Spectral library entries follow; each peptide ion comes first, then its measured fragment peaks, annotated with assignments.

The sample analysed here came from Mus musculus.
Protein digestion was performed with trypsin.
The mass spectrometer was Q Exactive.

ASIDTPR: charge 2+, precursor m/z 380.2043
[56.050, 0.043]
[60.045, 0.063] <imm S>
[60.056, 0.024]
[69.071, 0.034]
[70.030, 0.013]
[70.066, 0.182] <imm P>
[72.082, 0.221]
[74.061, 0.049] <imm T>
[83.061, 0.032]
[84.045, 0.107]
[84.081, 0.409]
[86.097, 1.000] <imm L/I>
[87.056, 0.050]
[88.040, 0.035] <imm D>
[101.071, 0.040]
[102.056, 0.074]
[104.053, 0.013]
[110.072, 0.183]
[112.088, 0.043] <imm R-NH3>
[113.071, 0.028]
[120.081, 0.383]
[129.066, 0.037]
[129.103, 0.361]
[130.087, 0.130]
[131.082, 0.102] <a2>
[136.076, 0.044]
[141.066, 0.023] <b2-H2O>
[143.118, 0.044]
[147.113, 0.239]
[155.082, 0.033]
[158.092, 0.031] <y1-NH3>
[159.077, 0.072] <b2>
[171.113, 0.026]
[173.129, 0.134]
[175.119, 0.155] <y1>
[183.113, 0.039]
[185.165, 0.013]
[197.129, 0.081]
[201.124, 0.041]
[207.113, 0.068]
[215.140, 0.036]
[229.118, 0.023]
[240.135, 0.039]
[255.145, 0.042] <y2-NH3>
[258.146, 0.033]
[262.119, 0.031]
[272.173, 0.034] <y2>
[276.155, 0.012]
[288.204, 0.070]
[303.213, 0.053]
[329.192, 0.029]
[345.215, 0.051]
[362.146, 0.020]
[373.220, 0.092] <y3>
[387.188, 0.039] <b4>
[429.688, 0.030]
[470.237, 0.025] <y4-H2O>
[472.250, 0.038]
[488.247, 0.163] <y4>
[517.298, 0.037]
[601.333, 0.053] <y5>
[630.394, 0.050]
[645.365, 0.023]
[688.368, 0.013] <y6>
Estimated confidence: 99%

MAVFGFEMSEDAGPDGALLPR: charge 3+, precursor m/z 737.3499
[155.081, 0.140] <int. GP>
[157.133, 0.135]
[159.091, 0.099]
[173.128, 0.120]
[175.090, 0.190] <a2>
[175.119, 0.390] <y1>
[185.092, 0.111] <int. PD-CO>
[187.072, 0.097] <int. DA>
[199.072, 0.093] <int. SE-H2O>
[201.123, 0.152]
[203.085, 0.450] <b2>
[205.098, 0.115] <int. FG>
[213.088, 0.207] <int. PD>
[217.082, 0.150] <int. SE>
[217.136, 0.132]
[219.150, 0.099]
[230.077, 0.108]
[251.149, 0.150]
[255.146, 0.187] <y2-NH3>
[270.108, 0.193] <int. GPD>
[270.146, 0.144]
[272.172, 0.692] <y2>
[277.155, 0.100]
[302.153, 0.193] <b3>
[329.145, 0.116]
[332.108, 0.142] <int. SED>
[385.255, 0.495] <y3>
[407.175, 0.193]
[419.745, 0.941] <y8^2>
[432.238, 0.115]
[477.316, 0.144]
[498.339, 0.580] <y4>
[523.494, 0.125]
[554.245, 0.152]
[557.366, 0.146]
[626.400, 1.000] <y6>
[642.399, 0.176]
[741.418, 0.657] <y7>
[838.476, 0.720] <y8>
[852.535, 0.206]
[873.459, 0.153]
[895.500, 0.636] <y9>
[896.490, 0.174]
[904.513, 0.472]
[1081.571, 0.179] <y11>
Estimated confidence: 99%

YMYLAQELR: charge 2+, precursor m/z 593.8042
[84.045, 0.116] <imm E-H2O>
[84.081, 0.110]
[86.097, 1.000] <imm L/I>
[87.056, 0.028]
[101.072, 0.105] <imm Q>
[102.056, 0.074] <imm E>
[104.053, 0.075] <imm M>
[110.072, 0.141]
[120.081, 0.250]
[129.103, 0.197]
[130.086, 0.044]
[133.044, 0.030]
[134.045, 0.065]
[136.076, 0.662] <imm Y>
[143.118, 0.030]
[147.113, 0.031]
[157.134, 0.096] <int. LA-CO>
[158.093, 0.032] <y1-NH3>
[159.093, 0.042]
[171.113, 0.025]
[173.129, 0.160]
[174.092, 0.032]
[175.119, 0.208] <y1>
[183.149, 0.025]
[185.129, 0.122] <int. LA>
[185.165, 0.108]
[187.144, 0.057]
[199.181, 0.056]
[200.104, 0.023] <int. AQ>
[201.123, 0.211]
[213.161, 0.054]
[215.139, 0.063]
[216.099, 0.061]
[219.113, 0.518]
[239.114, 0.099]
[244.166, 0.023]
[245.077, 0.073]
[249.160, 0.074] <int. YL-CO>
[251.151, 0.022]
[267.116, 0.490] <a2>
[270.180, 0.029]
[277.155, 0.031] <int. YL>
[288.203, 0.091] <y2>
[295.112, 0.208] <b2>
[352.198, 0.128]
[489.265, 0.023]
[545.305, 0.075] <y4>
[556.307, 0.024]
[559.354, 0.027]
[562.332, 0.052]
[616.341, 0.278] <y5>
[709.399, 0.025]
[729.429, 0.188] <y6>
[730.423, 0.079]
[773.397, 0.027]
[803.431, 0.055]
[889.473, 0.066]
[890.465, 0.052]
[892.487, 0.351] <y7>
[973.535, 0.059]
[985.550, 0.027]
[986.537, 0.028]
[1023.526, 0.029] <y8>
[1073.583, 0.029]
Estimated confidence: 99%